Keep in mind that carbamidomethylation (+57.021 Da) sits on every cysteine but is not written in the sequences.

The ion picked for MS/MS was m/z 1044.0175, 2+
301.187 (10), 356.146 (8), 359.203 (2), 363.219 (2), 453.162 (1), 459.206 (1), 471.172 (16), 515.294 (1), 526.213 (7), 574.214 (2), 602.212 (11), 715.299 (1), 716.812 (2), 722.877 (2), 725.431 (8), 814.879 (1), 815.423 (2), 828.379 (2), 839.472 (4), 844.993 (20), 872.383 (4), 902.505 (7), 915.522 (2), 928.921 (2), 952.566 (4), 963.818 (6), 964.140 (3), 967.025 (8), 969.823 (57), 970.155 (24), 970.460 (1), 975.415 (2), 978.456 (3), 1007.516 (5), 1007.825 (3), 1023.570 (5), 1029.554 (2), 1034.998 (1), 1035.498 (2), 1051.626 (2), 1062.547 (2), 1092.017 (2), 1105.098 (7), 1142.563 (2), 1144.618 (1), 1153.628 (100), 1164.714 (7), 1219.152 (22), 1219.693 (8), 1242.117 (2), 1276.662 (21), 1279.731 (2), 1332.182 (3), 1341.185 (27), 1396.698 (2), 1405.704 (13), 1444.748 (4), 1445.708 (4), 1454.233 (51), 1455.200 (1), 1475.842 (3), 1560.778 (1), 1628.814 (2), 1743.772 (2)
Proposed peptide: LEESPSPWVEDFLGTVPGK (confidence 0.60); or another sequence or form (confidence 0.40)
Measured neutral mass: 2086.020 Da
Ion assignments:
301.187 10 y3
356.146 8 unknown
359.203 2 unknown
363.219 2 unknown
453.162 1 unknown
459.206 1 b4
471.172 16 unknown
515.294 1 unknown
526.213 7 unknown
574.214 2 unknown
602.212 11 unknown
715.299 1 unknown
716.812 2 unknown
722.877 2 y13++
725.431 8 unknown
814.879 1 unknown
815.423 2 unknown
828.379 2 unknown
839.472 4 unknown
844.993 20 unknown
872.383 4 unknown
902.505 7 unknown
915.522 2 unknown
928.921 2 unknown
952.566 4 unknown
963.818 6 unknown
964.140 3 unknown
967.025 8 unknown
969.823 57 unknown
970.155 24 unknown
970.460 1 unknown
975.415 2 unknown
978.456 3 unknown
1007.516 5 unknown
1007.825 3 unknown
1023.570 5 unknown
1029.554 2 unknown
1034.998 1 unknown
1035.498 2 p-NH3++
1051.626 2 unknown
1062.547 2 y10
1092.017 2 unknown
1105.098 7 unknown
1142.563 2 unknown
1144.618 1 unknown
1153.628 100 unknown
1164.714 7 unknown
1219.152 22 unknown
1219.693 8 unknown
1242.117 2 unknown
1276.662 21 unknown
1279.731 2 unknown
1332.182 3 unknown
1341.185 27 unknown
1396.698 2 unknown
1405.704 13 unknown
1444.748 4 y13
1445.708 4 unknown
1454.233 51 unknown
1455.200 1 unknown
1475.842 3 unknown
1560.778 1 unknown
1628.814 2 unknown
1743.772 2 unknown

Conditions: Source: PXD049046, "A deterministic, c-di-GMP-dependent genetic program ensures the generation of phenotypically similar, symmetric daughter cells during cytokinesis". Sample: Myxococcus xanthus. Conditions of this sample: material: cells; treatment: biotin 100 µM and cephalexin 35 µg/ml; time: 4 h; medium: 1% CTT liquid medium; extract: streptavidin enrichment of biotinylated proteins, on-bead tryptic digest. Digest: trypsin. Tandem mass spectra were obtained on Orbitrap Exploris 480 by means of HCD fragmentation.